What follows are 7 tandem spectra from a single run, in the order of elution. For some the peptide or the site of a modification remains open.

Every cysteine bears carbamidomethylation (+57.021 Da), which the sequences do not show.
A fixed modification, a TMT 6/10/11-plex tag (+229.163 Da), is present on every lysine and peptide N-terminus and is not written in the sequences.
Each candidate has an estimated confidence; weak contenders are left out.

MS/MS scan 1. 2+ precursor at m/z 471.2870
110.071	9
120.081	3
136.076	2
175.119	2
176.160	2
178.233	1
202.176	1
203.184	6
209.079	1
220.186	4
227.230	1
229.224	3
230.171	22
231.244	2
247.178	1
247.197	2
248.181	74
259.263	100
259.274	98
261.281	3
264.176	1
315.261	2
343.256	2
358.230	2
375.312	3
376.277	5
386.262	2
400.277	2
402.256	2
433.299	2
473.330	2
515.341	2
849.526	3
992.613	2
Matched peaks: -
Top candidate: unknown
Measured neutral mass: 940.559 Da

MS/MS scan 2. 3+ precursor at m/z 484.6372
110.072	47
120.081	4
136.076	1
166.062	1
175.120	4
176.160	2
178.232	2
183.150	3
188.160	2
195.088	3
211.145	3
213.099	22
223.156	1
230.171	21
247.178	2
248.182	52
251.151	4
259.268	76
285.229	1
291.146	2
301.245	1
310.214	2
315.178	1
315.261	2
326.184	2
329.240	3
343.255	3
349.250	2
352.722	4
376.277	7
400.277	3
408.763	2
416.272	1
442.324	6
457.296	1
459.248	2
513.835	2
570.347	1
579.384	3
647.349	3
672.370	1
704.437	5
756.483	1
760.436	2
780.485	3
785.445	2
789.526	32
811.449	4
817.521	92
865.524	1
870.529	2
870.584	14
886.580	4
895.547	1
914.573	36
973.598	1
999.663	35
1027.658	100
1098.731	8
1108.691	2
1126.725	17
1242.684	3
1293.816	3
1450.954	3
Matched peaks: -
Top candidate: no reliable match
Measured neutral mass: 1450.890 Da

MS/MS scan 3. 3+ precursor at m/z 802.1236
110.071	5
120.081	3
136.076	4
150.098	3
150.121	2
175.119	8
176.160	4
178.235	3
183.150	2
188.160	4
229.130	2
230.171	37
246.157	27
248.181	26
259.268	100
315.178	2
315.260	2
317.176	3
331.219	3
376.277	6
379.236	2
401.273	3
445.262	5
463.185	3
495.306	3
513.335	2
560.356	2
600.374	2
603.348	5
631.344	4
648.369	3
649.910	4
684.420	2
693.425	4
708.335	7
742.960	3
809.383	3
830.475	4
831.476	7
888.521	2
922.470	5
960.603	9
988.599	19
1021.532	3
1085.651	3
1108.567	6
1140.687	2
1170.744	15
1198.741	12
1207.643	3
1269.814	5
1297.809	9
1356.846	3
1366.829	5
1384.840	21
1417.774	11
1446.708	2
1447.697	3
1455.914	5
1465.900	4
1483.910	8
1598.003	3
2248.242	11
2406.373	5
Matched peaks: 175.119 -> y1, 246.157 -> y2, 331.219 -> b1, 445.262 -> b2, 631.344 -> b3, 988.599 -> b4, 1085.651 -> b5, 1198.741 -> b6, 1297.809 -> b7, 1384.840 -> b8, 1483.910 -> b9, 229.130 -> y2-NH3, 1366.829 -> b8-H2O, 1465.900 -> b9-H2O, 603.348 -> a3, 960.603 -> a4, 1170.744 -> a6, 1269.814 -> a7, 1356.846 -> a8, 1455.914 -> a9, 136.076 -> immonium Y, 230.171 -> tag ion
Top candidate: TNWKPLVSVITPSYNAR (0.90)
Precursor error: -7.9 ppm; Measured neutral mass: 2403.349 Da

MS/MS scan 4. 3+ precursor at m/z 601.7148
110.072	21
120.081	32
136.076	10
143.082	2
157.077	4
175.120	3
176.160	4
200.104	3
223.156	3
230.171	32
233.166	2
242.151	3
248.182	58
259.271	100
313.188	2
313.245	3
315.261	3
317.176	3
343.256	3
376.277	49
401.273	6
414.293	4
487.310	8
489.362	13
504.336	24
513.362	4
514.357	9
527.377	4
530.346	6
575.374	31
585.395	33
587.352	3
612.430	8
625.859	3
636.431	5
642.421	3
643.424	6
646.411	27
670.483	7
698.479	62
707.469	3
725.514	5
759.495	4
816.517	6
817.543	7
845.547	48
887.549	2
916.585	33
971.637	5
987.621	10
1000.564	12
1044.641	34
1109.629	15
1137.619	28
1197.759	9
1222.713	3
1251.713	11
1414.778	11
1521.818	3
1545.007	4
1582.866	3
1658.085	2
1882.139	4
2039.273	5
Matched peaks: -
Top candidate: not identified
Measured neutral mass: 1802.123 Da
Part of the spectrum fits: IAISGGGTGGHIYPALAFIK, charge 4, m/z 601.11; its peaks: 376.277 -> y1, 414.293 -> b2, 489.362 -> y2, 527.377 -> b3, 636.431 -> y3, 707.469 -> y4, 1000.564 -> b10, 1137.619 -> b11

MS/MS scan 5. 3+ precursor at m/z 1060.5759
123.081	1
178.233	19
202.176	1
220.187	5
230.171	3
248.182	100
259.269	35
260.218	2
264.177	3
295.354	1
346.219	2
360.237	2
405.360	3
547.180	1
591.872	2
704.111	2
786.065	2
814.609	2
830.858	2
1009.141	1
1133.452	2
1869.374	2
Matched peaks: -
Top candidate: no confident match
Measured neutral mass: 3178.706 Da

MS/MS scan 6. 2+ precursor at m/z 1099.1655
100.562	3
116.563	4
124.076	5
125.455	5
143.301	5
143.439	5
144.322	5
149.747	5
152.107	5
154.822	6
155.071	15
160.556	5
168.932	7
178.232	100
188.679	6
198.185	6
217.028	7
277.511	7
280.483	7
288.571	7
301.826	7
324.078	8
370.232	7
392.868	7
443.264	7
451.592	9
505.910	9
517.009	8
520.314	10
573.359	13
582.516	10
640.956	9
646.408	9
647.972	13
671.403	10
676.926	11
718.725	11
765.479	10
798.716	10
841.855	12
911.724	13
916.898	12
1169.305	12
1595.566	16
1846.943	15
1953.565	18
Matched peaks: -
Top candidate: unassigned
Measured neutral mass: 2196.316 Da

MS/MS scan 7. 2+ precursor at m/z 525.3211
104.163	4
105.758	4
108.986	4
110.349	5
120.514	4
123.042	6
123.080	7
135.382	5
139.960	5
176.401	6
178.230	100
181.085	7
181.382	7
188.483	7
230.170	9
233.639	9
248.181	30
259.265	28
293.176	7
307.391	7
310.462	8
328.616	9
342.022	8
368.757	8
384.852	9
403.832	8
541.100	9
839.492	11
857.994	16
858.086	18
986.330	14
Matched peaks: -
Top candidate: no confident match
Measured neutral mass: 1048.628 Da

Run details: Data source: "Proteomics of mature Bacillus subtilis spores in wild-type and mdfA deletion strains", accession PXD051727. Sample: Bacillus subtilis PY79. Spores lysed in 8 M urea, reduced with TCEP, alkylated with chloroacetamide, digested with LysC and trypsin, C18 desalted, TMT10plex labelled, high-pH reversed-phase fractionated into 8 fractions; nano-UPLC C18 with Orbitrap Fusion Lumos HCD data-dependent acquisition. Recorded for this sample: strain: PY79; material: mature spores; extract: high pH reversed-phase peptide fraction; fraction: 8. Digested with trypsin.